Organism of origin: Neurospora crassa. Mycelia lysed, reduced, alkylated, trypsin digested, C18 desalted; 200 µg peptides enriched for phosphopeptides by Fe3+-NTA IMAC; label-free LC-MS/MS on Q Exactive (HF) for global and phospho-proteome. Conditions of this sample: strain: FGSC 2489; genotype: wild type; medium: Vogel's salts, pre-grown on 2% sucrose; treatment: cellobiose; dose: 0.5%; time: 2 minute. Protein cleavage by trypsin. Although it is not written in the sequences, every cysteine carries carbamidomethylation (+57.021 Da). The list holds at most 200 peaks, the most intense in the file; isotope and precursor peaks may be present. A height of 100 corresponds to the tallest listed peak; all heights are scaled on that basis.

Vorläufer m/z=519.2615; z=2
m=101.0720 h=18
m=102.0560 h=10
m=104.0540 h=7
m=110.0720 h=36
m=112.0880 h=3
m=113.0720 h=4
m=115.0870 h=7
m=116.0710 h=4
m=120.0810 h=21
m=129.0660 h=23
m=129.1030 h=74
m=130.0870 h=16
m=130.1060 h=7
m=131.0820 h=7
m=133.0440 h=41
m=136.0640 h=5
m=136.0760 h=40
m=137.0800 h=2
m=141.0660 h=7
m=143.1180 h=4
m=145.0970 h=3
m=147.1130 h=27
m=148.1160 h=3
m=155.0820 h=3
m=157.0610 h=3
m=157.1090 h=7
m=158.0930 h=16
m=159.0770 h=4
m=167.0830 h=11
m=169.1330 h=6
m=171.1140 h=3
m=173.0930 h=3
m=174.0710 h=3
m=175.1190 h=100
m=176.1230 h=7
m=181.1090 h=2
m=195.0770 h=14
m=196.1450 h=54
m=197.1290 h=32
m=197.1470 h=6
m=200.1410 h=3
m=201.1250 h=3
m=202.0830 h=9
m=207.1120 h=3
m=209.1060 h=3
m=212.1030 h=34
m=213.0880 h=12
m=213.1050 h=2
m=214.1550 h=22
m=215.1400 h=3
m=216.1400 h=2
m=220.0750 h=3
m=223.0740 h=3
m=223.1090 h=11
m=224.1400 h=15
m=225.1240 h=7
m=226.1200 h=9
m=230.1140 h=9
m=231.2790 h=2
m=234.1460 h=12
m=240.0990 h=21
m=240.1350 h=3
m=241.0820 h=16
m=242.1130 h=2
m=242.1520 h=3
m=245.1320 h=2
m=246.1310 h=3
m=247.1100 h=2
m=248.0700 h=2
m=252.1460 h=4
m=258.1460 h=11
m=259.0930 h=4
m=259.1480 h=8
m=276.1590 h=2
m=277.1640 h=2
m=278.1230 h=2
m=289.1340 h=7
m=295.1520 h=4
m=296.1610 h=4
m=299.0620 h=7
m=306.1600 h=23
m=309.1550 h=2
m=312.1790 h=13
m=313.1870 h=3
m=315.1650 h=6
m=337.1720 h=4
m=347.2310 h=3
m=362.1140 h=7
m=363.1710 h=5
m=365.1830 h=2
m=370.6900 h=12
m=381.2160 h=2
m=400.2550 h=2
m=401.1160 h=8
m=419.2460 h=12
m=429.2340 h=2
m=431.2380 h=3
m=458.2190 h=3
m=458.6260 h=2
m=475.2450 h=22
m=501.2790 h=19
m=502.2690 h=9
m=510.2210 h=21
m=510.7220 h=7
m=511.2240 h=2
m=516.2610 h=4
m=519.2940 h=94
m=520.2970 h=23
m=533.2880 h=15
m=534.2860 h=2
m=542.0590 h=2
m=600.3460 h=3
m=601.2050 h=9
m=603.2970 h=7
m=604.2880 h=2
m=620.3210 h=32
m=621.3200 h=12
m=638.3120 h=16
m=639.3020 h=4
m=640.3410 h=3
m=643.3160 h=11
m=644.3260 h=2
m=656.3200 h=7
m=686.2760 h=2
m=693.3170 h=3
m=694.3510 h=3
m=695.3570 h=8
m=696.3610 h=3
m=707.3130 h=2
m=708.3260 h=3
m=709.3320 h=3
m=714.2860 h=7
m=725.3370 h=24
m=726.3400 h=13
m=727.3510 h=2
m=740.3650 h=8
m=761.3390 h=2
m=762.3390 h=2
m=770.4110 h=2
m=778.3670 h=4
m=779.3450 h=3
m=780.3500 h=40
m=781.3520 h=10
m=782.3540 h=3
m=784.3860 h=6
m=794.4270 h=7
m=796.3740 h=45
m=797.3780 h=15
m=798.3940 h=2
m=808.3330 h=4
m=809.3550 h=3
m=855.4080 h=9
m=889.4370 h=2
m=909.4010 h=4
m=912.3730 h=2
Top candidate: QLASYYHR
Confidence in the match: almost certain
Formula: C47H68N14O13
Matched intensity: 29%
Bond coverage: 6 of 7
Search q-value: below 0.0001
From protein: 26S proteasome regulatory subunit rpn-1 (rpn-1, Q7S8R8)
Position in protein: 739-746
Organism: Neurospora crassa
Neutral mass: 1036.508 Da
Order not shown by the fragments: Q1-L2
Identified fragments: 101.0720 -> a1 | 110.0720 -> imm. H | 112.0880 -> imm. R-NH3 | 136.0760 -> imm. Y | 137.0800 -> imm. Y iso1 | 157.1090 -> y1-H2O | 158.0930 -> y1-NH3 | 175.1190 -> y1 | 176.1230 -> y1 iso1 | 214.1550 -> a2 | 224.1400 -> b2-H2O | 225.1240 -> b2-NH3 | 242.1520 -> b2 | 295.1520 -> y2-NH3 | 296.1610 -> b3-NH3 | 312.1790 -> y2 | 313.1870 -> b3 | 363.1710 -> y5^2+ | 458.2190 -> y3-NH3 | 475.2450 -> y3 | 638.3120 -> y4 | 707.3130 -> y5-H2O | 708.3260 -> b6-H2O | 709.3320 -> b6-NH3 | 725.3370 -> y5 | 726.3400 -> y5 iso1 | 778.3670 -> y6-H2O | 779.3450 -> y6-NH3 | 796.3740 -> y6 | 797.3780 -> y6 iso1